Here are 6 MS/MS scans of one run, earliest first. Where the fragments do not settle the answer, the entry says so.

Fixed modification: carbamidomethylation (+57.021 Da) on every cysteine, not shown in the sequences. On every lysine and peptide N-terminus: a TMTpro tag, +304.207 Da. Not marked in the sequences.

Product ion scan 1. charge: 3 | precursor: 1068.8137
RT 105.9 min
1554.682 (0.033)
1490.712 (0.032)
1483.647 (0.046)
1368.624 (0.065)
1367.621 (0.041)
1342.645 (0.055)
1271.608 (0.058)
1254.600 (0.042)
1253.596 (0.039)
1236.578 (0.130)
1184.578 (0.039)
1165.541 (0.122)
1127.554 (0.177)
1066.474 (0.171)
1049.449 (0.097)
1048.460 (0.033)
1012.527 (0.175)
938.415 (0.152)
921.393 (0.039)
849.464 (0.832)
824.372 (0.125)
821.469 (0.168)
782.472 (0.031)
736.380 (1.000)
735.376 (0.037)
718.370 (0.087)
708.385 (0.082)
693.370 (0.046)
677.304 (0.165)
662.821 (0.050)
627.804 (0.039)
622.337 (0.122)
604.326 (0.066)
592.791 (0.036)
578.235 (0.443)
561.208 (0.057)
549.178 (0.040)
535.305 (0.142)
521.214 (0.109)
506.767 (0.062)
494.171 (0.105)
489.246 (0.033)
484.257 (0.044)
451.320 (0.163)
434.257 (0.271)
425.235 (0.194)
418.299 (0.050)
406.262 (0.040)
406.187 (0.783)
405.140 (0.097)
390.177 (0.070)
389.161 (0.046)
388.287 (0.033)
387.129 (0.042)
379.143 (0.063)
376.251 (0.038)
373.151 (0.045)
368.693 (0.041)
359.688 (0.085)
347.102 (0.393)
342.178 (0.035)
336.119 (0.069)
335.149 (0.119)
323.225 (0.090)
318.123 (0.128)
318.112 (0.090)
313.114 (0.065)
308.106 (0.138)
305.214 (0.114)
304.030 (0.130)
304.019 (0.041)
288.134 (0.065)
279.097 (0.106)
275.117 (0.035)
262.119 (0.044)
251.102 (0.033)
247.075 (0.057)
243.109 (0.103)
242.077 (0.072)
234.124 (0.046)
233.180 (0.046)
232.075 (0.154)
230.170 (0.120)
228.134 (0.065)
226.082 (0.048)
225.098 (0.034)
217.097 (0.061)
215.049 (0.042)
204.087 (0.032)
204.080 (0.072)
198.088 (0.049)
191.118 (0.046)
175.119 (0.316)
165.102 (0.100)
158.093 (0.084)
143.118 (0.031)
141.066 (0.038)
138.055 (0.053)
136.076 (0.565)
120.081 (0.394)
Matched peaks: immonium F (120.081); immonium Y (136.076); y1-NH3 (158.093); y1 (175.119); internal CA-CO (204.080); internal NI (228.134); internal CA (232.075); internal NF-CO (234.124); internal QN (243.109); internal DM (247.075); internal YD-CO (251.102); internal NF (262.119); internal YD (279.097); whole tag (305.214); internal FC (308.106); internal ADM (318.112); y2-NH3 (318.123); y2 (335.149); internal YDG (336.119); internal VQN (342.178); internal CAD (347.102); internal AFC (379.143); y3-NH3 (389.161); internal QNF (390.177); y3 (406.187); a1 (406.262); b1 (434.257); internal VQNF (489.246); internal FCAD (494.171); y4 (521.214); b2 (535.305); y5-NH3 (561.208); y5 (578.235); b3-H2O (604.326); b3 (622.337); y6 (677.304); a4 (708.385); b4-H2O (718.370); b4 (736.380); a5 (821.469); y7 (824.372); b5 (849.464); y8-NH3 (921.393); y8 (938.415); b6 (1012.527); y9-H2O (1048.460); y9-NH3 (1049.449); y9 (1066.474); b7 (1127.554); y10 (1165.541); b8 (1184.578); y11 (1236.578); b9-H2O (1253.596); b9-H2O M+1 (1254.600); b9 (1271.608); b10 (1342.645); y12 (1367.621); y12 M+1 (1368.624)
Possible sequences:
1) ETSNIYDGSAFCADMAVQNFVGDACR via the M+2 peak (confidence 99%)
Organism: Rattus norvegicus

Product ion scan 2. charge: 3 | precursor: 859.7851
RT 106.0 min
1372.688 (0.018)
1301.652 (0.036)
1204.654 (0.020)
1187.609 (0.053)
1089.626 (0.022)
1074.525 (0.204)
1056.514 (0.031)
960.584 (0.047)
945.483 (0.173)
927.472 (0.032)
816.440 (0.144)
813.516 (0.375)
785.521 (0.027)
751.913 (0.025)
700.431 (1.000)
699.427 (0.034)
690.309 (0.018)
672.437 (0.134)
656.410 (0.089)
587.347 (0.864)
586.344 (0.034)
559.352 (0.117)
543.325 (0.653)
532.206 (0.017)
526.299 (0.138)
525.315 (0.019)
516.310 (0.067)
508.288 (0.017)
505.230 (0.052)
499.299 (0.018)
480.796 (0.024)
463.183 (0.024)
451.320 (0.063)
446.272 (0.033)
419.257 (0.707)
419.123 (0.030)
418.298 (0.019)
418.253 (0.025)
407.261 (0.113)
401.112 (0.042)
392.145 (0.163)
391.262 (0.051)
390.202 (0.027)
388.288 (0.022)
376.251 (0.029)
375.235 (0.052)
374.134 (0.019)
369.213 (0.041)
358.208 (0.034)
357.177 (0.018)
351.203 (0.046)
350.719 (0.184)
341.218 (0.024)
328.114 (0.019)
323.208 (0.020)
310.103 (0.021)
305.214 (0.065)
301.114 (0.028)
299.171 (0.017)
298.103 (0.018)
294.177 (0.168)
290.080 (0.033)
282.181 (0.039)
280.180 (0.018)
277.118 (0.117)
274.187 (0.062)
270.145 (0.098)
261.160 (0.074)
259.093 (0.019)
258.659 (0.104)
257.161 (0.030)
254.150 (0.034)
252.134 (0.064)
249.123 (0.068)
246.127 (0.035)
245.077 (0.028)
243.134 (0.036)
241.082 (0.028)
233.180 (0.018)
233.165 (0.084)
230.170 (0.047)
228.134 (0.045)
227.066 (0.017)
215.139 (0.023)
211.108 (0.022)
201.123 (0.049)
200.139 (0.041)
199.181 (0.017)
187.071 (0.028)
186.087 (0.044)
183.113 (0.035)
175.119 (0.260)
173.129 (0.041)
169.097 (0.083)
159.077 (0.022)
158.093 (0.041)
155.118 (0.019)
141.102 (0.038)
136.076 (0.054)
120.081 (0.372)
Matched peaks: immonium F (120.081); internal PA-CO (141.102); y1-NH3 (158.093); internal DA-CO (159.077); internal PA (169.097); internal TV-CO (173.129); y1 (175.119); internal TV-H2O (183.113); internal AN (186.087); internal DA (187.071); internal NL-CO (200.139); internal TV (201.123); internal LE-CO (215.139); internal ED-H2O (227.066); internal NL (228.134); internal IF-CO (233.165); internal EE-H2O (241.082); internal LE (243.134); internal ED (245.077); internal FE-CO (249.123); internal PAT-H2O (252.134); y2-NH3 (257.161); internal EE (259.093); internal IF (261.160); internal PAT (270.145); y2 (274.187); internal FE (277.118); internal PAI (282.181); internal EC (290.080); internal ANL (299.171); internal DAN (301.114); whole tag (305.214); internal NLE (357.177); y3-NH3 (358.208); internal PATV (369.213); internal FED-H2O (374.134); y3 (375.235); internal IFE (390.202); a1 (391.262); internal FED (392.145); internal EEC-H2O (401.112); internal EEC (419.123); b1 (419.257); y4 (446.272); internal FEDA (463.183); internal IFED (505.230); b2 (516.310); y5-H2O (525.315); y5-NH3 (526.299); internal LEEC (532.206); y5 (543.325); a3 (559.352); b3 (587.347); y6 (656.410); a4 (672.437); b4 (700.431); a5 (785.521); b5 (813.516); y7 (816.440); y8-H2O (927.472); y8 (945.483); b6 (960.584); y9-H2O (1056.514); y9 (1074.525); b7 (1089.626); y10 (1187.609); b8 (1204.654); y11 (1301.652); y12 (1372.688)
Possible sequences:
1) NPAIIFEDANLEECIPATVR via the M+1 peak (confidence 99%)

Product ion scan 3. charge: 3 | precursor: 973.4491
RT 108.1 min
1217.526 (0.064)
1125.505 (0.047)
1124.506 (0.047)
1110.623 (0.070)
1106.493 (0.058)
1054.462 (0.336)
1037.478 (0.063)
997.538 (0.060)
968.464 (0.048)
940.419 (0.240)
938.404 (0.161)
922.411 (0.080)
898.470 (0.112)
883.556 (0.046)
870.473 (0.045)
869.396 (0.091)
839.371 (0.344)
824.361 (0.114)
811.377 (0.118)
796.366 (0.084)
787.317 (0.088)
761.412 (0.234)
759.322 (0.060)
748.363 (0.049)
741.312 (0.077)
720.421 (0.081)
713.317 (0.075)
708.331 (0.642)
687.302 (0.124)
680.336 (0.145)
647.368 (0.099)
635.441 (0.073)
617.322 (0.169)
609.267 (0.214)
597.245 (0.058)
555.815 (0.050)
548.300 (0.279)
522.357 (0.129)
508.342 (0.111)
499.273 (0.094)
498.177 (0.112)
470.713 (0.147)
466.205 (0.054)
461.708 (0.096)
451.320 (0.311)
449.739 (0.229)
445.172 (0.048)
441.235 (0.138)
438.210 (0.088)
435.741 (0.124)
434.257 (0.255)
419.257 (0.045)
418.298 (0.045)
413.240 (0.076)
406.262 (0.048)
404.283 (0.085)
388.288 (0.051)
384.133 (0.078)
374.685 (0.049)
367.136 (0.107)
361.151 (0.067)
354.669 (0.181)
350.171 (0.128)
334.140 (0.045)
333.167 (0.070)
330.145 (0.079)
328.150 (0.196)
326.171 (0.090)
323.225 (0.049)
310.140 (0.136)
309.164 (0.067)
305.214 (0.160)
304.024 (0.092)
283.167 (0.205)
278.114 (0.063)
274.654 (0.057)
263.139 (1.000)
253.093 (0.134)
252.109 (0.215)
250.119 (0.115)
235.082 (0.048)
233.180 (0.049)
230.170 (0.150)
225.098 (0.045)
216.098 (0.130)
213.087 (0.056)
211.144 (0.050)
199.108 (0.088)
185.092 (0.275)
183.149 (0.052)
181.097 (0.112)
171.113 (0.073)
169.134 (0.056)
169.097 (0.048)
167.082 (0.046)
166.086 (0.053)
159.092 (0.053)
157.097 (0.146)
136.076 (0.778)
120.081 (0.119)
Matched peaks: immonium F (120.081); immonium Y (136.076); y1 (166.086); y2 (263.139); whole tag (305.214); internal PTE-H2O (310.140); internal PTE (328.150); y3 (350.171); internal DHN (367.136); internal MDH (384.133); a1 (406.262); internal TTIP (413.240); b1 (434.257); internal HNVS (438.210); internal IPTE (441.235); internal DHNV (466.205); internal MDHN (498.177); b2 (548.300); a3 (680.336); internal PTEIMD (687.302); b3 (708.331); a4 (811.377); b4 (839.371); b5-H2O (922.411); b5 (940.419); b6 (1054.462); b7 (1217.526)
Possible sequences:
1) ENCMTNYTTIPTEIMDHNVSPF (confidence 90%)
Organism: Rattus norvegicus

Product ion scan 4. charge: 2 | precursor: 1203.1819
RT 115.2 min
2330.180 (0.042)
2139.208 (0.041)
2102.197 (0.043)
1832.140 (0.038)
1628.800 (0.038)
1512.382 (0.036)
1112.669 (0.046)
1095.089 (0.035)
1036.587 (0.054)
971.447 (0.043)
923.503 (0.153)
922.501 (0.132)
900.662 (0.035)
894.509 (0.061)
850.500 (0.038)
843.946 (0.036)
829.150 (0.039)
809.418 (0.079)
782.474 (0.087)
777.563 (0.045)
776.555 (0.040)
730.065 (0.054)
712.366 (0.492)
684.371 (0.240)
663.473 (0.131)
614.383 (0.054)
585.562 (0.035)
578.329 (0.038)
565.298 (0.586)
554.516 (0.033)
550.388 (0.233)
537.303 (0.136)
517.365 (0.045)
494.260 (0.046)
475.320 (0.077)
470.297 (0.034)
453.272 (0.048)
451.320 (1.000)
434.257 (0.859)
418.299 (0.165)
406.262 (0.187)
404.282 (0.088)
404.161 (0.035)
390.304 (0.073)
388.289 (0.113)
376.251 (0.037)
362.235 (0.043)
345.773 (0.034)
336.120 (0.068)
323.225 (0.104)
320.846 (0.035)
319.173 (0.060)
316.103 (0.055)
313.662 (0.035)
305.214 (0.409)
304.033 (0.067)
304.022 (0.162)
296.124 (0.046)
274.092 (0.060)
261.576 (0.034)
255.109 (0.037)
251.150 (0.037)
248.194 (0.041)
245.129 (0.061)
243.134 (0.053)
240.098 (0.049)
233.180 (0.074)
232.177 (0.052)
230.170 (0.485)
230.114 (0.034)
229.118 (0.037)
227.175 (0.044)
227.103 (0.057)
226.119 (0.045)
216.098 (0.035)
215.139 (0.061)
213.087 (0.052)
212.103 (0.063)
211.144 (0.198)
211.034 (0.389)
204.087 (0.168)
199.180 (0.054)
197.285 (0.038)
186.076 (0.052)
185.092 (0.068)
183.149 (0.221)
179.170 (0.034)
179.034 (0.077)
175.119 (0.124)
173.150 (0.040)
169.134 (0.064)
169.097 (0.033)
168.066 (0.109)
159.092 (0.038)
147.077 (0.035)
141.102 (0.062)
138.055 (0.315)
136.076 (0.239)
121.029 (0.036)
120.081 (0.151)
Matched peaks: immonium F (120.081); immonium Y (136.076); internal PI-CO (183.149); internal II-CO (199.180); internal PI (211.144); internal IE-CO (215.139); internal II (227.175); internal DI (229.118); internal IE (243.134); internal FP (245.129); whole tag (305.214); internal YGD (336.120); a1 (406.262); b1 (434.257); y1 (451.320); internal PIIE (453.272); a2 (537.303); y2 (550.388); b2 (565.298); y3 (663.473); a3 (684.371); b3 (712.366); y4 (776.555); y4 M+1 (777.563); b4 (809.418); a5 (894.509); b5 (922.501); b5 M+1 (923.503)
Possible sequences:
1) EMFPIIEQYGDILVK via the M+2 peak (confidence 99%)

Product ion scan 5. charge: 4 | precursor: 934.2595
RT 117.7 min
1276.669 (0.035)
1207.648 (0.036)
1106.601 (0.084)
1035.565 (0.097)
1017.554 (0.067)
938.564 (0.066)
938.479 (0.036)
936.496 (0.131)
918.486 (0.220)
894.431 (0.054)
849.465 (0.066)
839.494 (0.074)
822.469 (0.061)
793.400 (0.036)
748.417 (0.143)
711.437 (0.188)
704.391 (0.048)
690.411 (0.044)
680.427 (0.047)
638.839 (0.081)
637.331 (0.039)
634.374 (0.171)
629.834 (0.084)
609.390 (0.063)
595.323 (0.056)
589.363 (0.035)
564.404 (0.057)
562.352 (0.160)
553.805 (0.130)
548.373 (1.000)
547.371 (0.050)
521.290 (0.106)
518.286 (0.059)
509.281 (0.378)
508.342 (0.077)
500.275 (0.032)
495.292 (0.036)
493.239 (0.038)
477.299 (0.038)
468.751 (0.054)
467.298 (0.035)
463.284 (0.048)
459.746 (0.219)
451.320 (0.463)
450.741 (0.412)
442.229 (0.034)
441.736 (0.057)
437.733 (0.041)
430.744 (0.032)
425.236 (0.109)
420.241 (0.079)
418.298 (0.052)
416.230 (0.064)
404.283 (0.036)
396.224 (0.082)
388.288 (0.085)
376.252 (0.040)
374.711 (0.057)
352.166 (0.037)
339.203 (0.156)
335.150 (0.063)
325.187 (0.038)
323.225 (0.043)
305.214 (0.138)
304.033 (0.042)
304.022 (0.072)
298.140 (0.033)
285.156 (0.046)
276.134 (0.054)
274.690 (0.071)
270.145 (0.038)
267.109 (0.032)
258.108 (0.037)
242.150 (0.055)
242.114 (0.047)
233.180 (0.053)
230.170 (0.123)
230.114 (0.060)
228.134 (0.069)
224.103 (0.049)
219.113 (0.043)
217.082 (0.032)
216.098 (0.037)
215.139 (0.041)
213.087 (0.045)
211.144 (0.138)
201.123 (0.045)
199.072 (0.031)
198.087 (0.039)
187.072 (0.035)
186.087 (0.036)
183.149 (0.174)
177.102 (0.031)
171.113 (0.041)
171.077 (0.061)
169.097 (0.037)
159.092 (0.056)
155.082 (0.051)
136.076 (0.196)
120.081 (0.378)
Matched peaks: immonium F (120.081); immonium Y (136.076); internal VA (171.113); internal PI-CO (183.149); internal QG (186.087); internal NT-H2O (198.087); internal SI (201.123); internal PI (211.144); internal TL (215.139); internal NT (216.098); internal FA (219.113); internal LN (228.134); internal IQ (242.150); y2 2+ (274.690); internal AGF (276.134); internal QGV (285.156); internal AEP (298.140); whole tag (305.214); internal PIQ (339.203); internal GFF (352.166); internal PIQG (396.224); b1 (420.241); y1 (451.320); internal PIQGV (495.292); b2 (521.290); y2 (548.373); b3 (634.374); y3 (711.437); b4 (748.417); y4-NH3 (822.469); y4 (839.494); b5 (849.465); b6-H2O (918.486); b6 (936.496); y5 (938.564); b7-H2O (1017.554); b7 (1035.565); b8 (1106.601); b9 (1207.648); b10-H2O (1276.669)
Possible sequences:
1) DTLNTSVATSIAGFFAEPIQGVNGVVQYPK via the M+2 peak (confidence 65%)
2) DTLNTSVATSIAGFFAEPIQGVN(deam)GVVQYPK via the M+1 peak (confidence 20%)
Deamidation and a 13C precursor both add about 1 Da.
Organism: Rattus norvegicus

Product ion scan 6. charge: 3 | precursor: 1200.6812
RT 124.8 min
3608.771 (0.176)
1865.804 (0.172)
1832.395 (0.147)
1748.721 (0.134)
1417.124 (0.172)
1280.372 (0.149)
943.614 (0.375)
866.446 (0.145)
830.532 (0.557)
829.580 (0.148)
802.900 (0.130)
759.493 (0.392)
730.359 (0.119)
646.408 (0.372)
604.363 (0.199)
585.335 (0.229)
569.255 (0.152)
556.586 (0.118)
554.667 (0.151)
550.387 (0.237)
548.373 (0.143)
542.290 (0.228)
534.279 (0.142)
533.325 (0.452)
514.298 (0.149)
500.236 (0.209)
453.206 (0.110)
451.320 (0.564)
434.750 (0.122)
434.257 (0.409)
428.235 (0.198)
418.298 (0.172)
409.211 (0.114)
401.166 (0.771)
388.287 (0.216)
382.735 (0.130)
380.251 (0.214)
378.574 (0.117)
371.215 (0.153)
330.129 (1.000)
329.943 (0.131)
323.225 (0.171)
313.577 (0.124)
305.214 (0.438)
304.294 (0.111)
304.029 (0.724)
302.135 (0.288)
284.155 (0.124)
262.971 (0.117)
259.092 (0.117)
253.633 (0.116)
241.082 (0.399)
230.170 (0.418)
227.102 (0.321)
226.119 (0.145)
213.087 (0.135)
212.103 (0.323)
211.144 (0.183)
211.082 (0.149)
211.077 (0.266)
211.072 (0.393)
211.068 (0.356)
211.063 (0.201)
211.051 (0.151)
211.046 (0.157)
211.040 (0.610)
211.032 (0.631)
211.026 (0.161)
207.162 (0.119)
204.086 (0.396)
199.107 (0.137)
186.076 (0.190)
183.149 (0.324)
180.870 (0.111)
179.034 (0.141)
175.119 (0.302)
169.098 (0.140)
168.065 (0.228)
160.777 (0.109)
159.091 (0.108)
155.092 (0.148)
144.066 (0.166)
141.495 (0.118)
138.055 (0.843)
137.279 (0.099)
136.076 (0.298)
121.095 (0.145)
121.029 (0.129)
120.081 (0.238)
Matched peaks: immonium Y (136.076); immonium W (159.091); whole tag (305.214); b1 (434.257); y1 (451.320); b2 (533.325); y2 (550.387); b3 (646.408); b4 (759.493); b5 (830.532); b6 (943.614)
Possible sequences:
1) EVLLALLPELSIPAHQNYADWLQEVK via the M+2 peak (confidence 90%)
Organism: Rattus norvegicus

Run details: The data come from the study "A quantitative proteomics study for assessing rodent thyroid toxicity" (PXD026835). The sample under study is from Rattus norvegicus. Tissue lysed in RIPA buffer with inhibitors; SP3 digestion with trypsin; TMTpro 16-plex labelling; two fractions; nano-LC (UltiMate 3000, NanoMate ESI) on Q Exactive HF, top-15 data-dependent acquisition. Sample conditions: strain: Wistar (RjHan:WI), male; material: liver; fraction: 2. Enzyme used for proteolysis: trypsin. Spectra were acquired by HCD fragmentation; the instrument was Q Exactive HF.